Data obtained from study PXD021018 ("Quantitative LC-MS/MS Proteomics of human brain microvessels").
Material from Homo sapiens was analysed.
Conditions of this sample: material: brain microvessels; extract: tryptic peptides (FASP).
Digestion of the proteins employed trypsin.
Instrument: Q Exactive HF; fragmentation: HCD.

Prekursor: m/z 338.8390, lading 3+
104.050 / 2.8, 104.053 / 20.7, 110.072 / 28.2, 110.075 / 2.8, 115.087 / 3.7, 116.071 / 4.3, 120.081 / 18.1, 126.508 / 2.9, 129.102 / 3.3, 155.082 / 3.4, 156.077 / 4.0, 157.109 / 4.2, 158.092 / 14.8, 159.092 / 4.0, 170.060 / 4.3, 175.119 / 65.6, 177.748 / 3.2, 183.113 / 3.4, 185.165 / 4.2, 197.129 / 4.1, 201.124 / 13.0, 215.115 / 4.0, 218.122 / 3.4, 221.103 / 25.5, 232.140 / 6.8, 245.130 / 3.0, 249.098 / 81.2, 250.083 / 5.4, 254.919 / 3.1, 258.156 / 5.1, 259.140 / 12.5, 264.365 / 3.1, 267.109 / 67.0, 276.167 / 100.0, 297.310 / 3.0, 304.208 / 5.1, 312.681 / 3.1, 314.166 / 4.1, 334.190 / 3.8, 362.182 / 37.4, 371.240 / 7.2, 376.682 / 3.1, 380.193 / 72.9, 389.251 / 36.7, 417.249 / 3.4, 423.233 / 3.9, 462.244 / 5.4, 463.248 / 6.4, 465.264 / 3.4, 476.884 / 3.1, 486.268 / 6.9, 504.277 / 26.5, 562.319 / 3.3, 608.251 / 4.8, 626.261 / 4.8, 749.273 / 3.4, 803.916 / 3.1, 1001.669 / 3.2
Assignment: EHIMDLTR
Probability correct: 99%
PTMs: none; Intensity explained: 76%; Source protein: Cytoplasmic dynein 1 heavy chain 1 (DYNC1H1, Q14204); Position in protein: 2444-2451; Neutral mass: 1013.495 Da; Cleavage: one end was not made by the enzyme; Residues whose order the peaks leave open: E1-H2
Assigned peaks:
| m/z | ion |
|---|---|
| 104.053 | imm. M |
| 110.072 | imm. H |
| 157.109 | y1-H2O |
| 158.092 | y1-NH3 |
| 175.119 | y1 |
| 245.130 | int(IM) |
| 249.098 | b2-H2O |
| 258.156 | y2-H2O |
| 259.140 | y2-NH3 |
| 267.109 | b2 |
| 276.167 | y2 |
| 362.182 | b3-H2O |
| 371.240 | y3-H2O |
| 380.193 | b3 |
| 389.251 | y3 |
| 486.268 | y4-H2O |
| 504.277 | y4 |
| 608.251 | b5-H2O |
| 626.261 | b5 |